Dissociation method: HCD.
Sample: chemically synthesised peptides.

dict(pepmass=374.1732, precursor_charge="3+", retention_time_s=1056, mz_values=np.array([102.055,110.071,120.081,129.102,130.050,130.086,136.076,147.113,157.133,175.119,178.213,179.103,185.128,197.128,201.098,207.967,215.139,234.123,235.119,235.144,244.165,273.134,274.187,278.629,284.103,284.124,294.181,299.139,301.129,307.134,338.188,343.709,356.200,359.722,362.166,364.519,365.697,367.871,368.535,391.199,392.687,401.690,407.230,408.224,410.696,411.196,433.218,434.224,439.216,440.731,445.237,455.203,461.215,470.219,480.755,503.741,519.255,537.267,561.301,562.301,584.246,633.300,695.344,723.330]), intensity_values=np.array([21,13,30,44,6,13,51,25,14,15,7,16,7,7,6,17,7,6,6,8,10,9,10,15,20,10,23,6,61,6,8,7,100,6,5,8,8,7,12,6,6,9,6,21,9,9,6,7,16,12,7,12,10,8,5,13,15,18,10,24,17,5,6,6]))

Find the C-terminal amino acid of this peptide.
K, that is, lysine.

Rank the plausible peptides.
1. YHPGEENFK 99%

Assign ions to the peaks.
301.129 b2
136.076 immonium Y
129.102 y1-H2O
120.081 immonium F
147.113 y1
294.181 y2
102.055 immonium E
408.224 y3
537.267 y4
584.246 b5
519.255 y4-H2O
110.071 immonium H
130.086 y1-NH3
455.203 b4
284.124 PGE internal
411.196 y7 2+ 13C
410.696 y7 2+
401.690 y7-H2O 2+
273.134 a2
470.219 y8-H2O 2+
723.330 y6
391.199 y3-NH3
362.166 y6 2+

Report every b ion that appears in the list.
b2, b4 and b5.

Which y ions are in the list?
y1, y2, y3, y4, y6 and y7.

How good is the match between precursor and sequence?
The deviation from the calculated m/z of 374.1735 is -0.7 ppm.